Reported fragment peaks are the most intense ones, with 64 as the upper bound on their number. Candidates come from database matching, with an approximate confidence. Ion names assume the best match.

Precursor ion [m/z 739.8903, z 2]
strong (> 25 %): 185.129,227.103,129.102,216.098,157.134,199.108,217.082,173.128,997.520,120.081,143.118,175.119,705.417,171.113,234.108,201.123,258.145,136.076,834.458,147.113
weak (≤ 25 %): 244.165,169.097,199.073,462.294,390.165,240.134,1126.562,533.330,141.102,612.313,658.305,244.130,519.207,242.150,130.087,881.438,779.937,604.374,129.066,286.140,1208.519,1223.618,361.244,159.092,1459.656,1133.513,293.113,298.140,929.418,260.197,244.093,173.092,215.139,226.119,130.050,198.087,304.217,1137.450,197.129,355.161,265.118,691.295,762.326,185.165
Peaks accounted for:
y1 +K 147.113
y2 +L 260.197
y3 +T 361.244
y4 +T 462.294
y5 +A 533.330
y6 +A 604.374
y7 +T 705.417
y8 +E 834.458
y9 +Y 997.520
y10 +E 1126.562
y11 +P 1223.618
y11(2+) 612.313
b2 +AL 185.129
y1-H2O 129.102
y1-NH3 130.087
a2 157.134
internal TAA-H2O 226.119
internal TAA 244.130
internal APE 298.140
internal PEY 390.165
internal PEYE 519.207
internal PEYETA 691.295
immonium Y 136.076
Best hit: ALAPEYETAATTLK
How sure: very high, 99%
Elemental formula: C66H107N15O23 | Theoretical neutral mass: 1477.7664 Da | Precursor error: -0.3 ppm | Matched intensity: 39% | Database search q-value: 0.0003 | Neutral mass: 1477.766 Da

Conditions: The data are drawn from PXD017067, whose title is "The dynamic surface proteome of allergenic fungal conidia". Sample details: organism: Alternaria alternata; material: resting conidia. Digestion was done with trypsin. MS used: Q Exactive.